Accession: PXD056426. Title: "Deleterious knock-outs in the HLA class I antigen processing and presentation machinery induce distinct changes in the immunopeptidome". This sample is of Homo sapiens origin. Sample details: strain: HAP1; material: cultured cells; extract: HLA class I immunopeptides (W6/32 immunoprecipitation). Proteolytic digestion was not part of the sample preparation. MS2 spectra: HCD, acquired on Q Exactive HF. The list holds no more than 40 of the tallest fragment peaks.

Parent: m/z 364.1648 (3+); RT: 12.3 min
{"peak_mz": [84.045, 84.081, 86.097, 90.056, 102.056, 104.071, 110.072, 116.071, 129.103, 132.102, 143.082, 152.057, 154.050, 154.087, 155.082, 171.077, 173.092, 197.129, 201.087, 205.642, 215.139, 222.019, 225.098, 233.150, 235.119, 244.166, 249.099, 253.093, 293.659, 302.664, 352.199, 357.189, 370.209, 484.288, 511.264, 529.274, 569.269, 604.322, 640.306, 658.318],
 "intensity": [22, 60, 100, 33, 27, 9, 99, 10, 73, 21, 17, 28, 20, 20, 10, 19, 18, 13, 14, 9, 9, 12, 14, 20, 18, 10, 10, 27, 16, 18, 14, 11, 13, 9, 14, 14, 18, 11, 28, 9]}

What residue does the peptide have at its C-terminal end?
It is leucine or isoleucine (L/I).

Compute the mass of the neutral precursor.
It is 1089.473 Da, since (m/z − 1.00728) × 3 gives that value.

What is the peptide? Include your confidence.
SM[Oxidation]DHPHHTL
Confidence: confident, 99%

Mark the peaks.
132.102 [y_1], 233.150 [y_2], 370.209 [y_3], 604.322 [y_5], 302.664 [y_5 2+], 215.139 [y_2-H2O], 352.199 [y_3-H2O], 293.659 [y_5-H2O 2+], 171.077 [b_2-CH4SO], 86.097 [Imm-L/I], 110.072 [Imm-H]

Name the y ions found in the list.
y1, y2, y3 and y5.